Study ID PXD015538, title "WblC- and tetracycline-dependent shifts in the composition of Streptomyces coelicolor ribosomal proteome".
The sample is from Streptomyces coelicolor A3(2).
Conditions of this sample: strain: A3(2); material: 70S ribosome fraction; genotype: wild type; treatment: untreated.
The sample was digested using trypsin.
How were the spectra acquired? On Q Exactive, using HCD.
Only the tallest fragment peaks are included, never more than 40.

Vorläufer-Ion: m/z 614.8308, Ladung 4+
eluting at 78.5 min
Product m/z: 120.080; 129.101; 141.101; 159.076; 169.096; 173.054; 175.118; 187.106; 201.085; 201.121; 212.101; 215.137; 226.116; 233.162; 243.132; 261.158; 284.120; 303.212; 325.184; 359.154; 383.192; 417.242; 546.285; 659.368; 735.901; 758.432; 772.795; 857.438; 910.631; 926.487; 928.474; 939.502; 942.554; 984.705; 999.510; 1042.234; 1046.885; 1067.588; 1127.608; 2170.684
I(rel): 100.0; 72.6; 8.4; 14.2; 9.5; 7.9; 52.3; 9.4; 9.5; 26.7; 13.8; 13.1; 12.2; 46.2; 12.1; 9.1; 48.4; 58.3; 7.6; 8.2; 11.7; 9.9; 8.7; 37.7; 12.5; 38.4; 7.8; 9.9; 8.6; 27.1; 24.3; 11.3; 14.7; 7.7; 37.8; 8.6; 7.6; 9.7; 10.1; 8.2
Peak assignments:
m/z 120.080: imm F
m/z 141.101: int. PA-CO
m/z 159.076: int. AS
m/z 169.096: int. PA
m/z 175.118: y1
m/z 187.106: int. SV
m/z 201.121: int. VT
m/z 212.101: int. GGP
m/z 233.162: a2
m/z 261.158: b2
m/z 284.120: int. PAD
m/z 303.212: y2
m/z 383.192: int. PADV
m/z 857.438: y8
m/z 926.487: y19 2+
m/z 928.474: y9
m/z 999.510: y10
m/z 1127.608: y11
Possible sequences:
#1 LFGSVTPADVASAIKAAGGPEVDKR | highly likely, 90%
Chemical formula: C108H178N30O35
Precursor mass error: -5.3 ppm
Intensity explained: 61%
Bonds covered: 8 of 24
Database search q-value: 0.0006
Residues the ladder does not order: L1-F2, G3-T6, P7-I14, G18-D23